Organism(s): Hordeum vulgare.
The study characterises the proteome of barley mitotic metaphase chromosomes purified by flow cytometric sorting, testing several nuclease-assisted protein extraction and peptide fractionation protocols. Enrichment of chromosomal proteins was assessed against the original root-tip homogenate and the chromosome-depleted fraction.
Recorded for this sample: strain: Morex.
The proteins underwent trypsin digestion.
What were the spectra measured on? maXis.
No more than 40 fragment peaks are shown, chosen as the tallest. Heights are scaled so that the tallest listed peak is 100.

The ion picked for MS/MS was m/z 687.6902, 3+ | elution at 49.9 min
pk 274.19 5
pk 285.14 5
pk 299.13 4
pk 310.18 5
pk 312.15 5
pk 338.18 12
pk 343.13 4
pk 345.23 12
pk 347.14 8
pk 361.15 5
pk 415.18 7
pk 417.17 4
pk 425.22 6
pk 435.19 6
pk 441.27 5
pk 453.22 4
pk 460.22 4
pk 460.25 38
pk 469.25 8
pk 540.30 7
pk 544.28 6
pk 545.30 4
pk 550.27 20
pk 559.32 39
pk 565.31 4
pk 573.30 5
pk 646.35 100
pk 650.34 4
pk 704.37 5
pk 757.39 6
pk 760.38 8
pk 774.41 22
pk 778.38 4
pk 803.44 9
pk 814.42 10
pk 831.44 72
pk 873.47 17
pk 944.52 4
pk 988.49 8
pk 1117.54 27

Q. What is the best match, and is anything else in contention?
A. ALFHAYGIDEIGQSVDAVR
Conf.: 99%
Other possibilities: none close

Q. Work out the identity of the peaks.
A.
646.35: y6
831.44: y8
559.32: y5
460.25: y4
1117.54: b10
774.41: y7
550.27: b10-H2O^2
873.47: b8
345.23: y3
814.42: y8-NH3
469.25: b4
988.49: b9
760.38: b7
540.30: b5
415.18: int. GIDE
757.39: y7-NH3
274.19: y2
944.52: y9